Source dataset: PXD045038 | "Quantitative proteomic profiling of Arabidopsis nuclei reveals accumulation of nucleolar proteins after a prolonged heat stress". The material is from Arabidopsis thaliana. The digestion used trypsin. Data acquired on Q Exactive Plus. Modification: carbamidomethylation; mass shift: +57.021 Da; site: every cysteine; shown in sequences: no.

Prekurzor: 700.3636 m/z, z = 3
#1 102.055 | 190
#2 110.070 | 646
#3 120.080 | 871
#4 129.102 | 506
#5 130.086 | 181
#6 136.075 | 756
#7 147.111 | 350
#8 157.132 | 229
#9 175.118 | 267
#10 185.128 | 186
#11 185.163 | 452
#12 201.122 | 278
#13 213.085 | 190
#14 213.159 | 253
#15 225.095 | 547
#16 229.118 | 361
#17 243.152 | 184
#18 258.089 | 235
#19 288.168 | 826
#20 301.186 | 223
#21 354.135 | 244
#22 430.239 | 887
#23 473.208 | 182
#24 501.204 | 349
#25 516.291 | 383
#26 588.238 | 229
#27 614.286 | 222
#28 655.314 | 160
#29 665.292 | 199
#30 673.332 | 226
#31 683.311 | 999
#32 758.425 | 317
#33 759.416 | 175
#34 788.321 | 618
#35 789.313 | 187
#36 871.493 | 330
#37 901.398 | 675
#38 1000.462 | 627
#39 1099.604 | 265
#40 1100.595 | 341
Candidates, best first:
- DRSENADLVVEISLQPWK (90%)
Modifications: none
Elemental formula: C92H147N25O31
Calculated monoisotopic mass: 2098.0695 Da
Precursor mass error: -0.2 ppm
Matched intensity: 32%
Bonds covered: 7 of 17
Marked peaks: 102.055 is Imm-E; 129.102 is y1-H2O; 130.086 is y1-NH3; 147.111 is y1; 430.239 is y3; 758.425 is y6; 788.321 is b7; 871.493 is y7; 901.398 is b8; 1000.462 is b9; 1099.604 is y9